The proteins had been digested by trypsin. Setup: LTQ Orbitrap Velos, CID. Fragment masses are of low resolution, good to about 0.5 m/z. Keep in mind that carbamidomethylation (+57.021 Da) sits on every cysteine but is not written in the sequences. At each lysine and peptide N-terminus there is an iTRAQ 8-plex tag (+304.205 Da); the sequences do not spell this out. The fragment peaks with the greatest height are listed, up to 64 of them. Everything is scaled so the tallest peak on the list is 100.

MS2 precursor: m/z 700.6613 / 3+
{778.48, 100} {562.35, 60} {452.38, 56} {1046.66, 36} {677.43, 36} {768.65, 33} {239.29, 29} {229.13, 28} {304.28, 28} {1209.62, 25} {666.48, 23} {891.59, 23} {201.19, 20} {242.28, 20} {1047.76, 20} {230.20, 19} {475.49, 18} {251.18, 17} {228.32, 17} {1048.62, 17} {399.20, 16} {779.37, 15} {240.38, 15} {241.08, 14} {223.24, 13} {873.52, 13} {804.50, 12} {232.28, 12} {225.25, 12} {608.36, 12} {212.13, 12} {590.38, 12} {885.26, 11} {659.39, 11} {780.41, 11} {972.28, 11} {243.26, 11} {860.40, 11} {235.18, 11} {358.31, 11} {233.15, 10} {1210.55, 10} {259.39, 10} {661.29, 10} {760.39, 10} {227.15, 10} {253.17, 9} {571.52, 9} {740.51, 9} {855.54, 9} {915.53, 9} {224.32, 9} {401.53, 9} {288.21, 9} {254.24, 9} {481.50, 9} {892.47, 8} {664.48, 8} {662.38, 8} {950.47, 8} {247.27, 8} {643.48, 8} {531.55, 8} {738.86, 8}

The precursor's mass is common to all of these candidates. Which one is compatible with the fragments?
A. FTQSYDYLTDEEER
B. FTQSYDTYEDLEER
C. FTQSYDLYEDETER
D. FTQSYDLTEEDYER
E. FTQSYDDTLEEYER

It's A: FTQSYDYLTDEEER. Ion types: b and y; matched: 10 for A, 6 for B, 6 for C, 5 for D and 5 for E.

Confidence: high
Peak assignments: 304.28 y2, 452.38 b1, 562.35 y4, 659.39 y5-H2O, 664.48 b3-NH3, 677.43 y5, 768.65 b4, 778.48 y6, 779.37 y6 M+1, 891.59 y7, 892.47 y7 M+1, 1046.66 b6, 1047.76 b6 M+1, 1209.62 b7, 1210.55 b7 M+1